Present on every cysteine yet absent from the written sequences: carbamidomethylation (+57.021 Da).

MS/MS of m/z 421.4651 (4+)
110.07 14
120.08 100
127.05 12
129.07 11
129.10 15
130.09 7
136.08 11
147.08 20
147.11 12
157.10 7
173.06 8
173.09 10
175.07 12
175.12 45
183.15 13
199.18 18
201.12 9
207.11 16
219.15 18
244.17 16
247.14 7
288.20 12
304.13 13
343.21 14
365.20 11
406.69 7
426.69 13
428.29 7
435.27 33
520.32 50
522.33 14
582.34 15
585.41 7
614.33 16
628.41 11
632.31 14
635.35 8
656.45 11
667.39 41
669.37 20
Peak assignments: 175.12: y1 +R; 343.21: y3 +PA; 426.69: y7^2; 635.35: b6; 110.07: immonium H
Likeliest peptide: DVHLGLPVPCHDPAR, probability 0.90
Chemical formula: C73H115N23O21S | Precursor mass error: -2.7 ppm | Matched intensity: 13% | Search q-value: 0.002 | From protein: Ufm1-specific protease 1 (Ufsp1, Q9CZP0) | Protein's organism: Mus musculus | Neutral mass: 1681.831 Da

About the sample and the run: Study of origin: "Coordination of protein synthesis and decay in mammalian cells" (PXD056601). The biological material was derived from Mus musculus. Digestion was done with trypsin. Mass spectrometer: Orbitrap Exploris 480. Fragmentation method: HCD.